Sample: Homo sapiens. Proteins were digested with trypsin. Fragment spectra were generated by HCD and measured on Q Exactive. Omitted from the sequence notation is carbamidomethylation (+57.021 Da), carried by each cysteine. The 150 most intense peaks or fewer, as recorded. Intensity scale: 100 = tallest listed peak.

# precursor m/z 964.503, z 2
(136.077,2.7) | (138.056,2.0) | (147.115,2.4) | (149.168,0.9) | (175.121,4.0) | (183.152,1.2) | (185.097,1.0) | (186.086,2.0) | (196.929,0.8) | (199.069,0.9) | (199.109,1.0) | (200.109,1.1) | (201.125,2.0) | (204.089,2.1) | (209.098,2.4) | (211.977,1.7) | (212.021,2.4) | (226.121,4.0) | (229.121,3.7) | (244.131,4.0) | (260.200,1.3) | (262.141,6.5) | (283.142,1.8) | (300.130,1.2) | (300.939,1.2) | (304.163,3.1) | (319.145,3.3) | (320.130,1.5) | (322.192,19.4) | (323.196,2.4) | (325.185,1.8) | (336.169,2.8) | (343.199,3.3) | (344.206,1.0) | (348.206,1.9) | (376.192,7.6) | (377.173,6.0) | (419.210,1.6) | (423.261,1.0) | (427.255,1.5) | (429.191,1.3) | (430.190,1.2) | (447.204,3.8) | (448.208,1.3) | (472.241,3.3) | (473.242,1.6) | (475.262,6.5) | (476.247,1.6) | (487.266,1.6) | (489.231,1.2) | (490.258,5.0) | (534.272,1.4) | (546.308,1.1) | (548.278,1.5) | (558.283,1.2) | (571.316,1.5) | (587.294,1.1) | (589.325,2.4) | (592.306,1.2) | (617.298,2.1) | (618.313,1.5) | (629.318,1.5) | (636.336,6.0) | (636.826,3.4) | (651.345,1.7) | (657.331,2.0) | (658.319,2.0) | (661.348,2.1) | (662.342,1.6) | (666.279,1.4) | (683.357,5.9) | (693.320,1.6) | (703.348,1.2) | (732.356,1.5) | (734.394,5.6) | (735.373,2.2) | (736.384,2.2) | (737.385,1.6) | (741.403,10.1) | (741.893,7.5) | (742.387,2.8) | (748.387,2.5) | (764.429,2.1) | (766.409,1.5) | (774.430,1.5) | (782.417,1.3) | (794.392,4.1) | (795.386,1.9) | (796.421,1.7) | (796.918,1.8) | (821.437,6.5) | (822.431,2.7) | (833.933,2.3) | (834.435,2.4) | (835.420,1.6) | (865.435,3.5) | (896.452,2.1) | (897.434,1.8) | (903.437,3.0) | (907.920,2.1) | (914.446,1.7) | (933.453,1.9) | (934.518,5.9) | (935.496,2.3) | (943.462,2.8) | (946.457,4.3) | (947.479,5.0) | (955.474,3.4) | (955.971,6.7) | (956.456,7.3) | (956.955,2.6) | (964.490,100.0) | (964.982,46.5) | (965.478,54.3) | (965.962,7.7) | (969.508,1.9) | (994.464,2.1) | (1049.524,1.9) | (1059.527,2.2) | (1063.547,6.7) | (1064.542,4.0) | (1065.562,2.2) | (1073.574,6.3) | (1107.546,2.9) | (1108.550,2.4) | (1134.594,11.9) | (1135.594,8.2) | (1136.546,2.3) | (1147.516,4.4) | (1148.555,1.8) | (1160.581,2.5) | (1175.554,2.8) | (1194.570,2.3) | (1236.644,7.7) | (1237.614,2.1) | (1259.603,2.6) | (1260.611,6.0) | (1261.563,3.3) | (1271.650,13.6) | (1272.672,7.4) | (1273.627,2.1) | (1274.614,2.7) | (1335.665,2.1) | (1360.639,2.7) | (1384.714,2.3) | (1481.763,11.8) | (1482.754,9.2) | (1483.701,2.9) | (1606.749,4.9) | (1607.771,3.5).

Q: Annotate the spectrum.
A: 175.121 y1; 283.142 int(GQP); 300.130 int(NGQ); 319.145 b3; 322.192 y2; 323.196 y2 isotope; 348.206 int(PIH); 419.210 y3-H2O; 429.191 b4-H2O; 447.204 b4; 448.208 b4 isotope; 489.231 b9-NH3++; 636.336 y11++; 657.331 b6; 734.394 y6; 741.403 y13++; 794.392 b7; 796.421 y14-H2O++; 796.918 y14-H2O++ isotope; 833.933 y15++; 834.435 y15++ isotope; 865.435 b8; 934.518 y8; 955.474 precursor-H2O++; 955.971 precursor-NH3++; 964.490 precursor++; 994.464 b9; 1063.547 y9; 1064.542 y9 isotope; 1107.546 b10; 1108.550 b10 isotope; 1134.594 y10; 1135.594 y10 isotope; 1194.570 b11; 1271.650 y11; 1273.627 b12-H2O; 1274.614 b12-NH3; 1384.714 y12; 1481.763 y13; 1482.754 y13 isotope

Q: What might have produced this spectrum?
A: FNGQPIHAELSPVTDFR
Conf.: 0.99

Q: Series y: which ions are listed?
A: y1, y2, y6, y8, y9, y10, y11, y12, y13 and y15.

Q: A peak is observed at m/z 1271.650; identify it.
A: The ion y11 gives the peak at m/z 1271.650; it corresponds to the last 11 residues (HAELSPVTDFR), charge 1+.

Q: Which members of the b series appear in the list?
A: b3, b4, b6, b7, b8, b9, b10 and b11.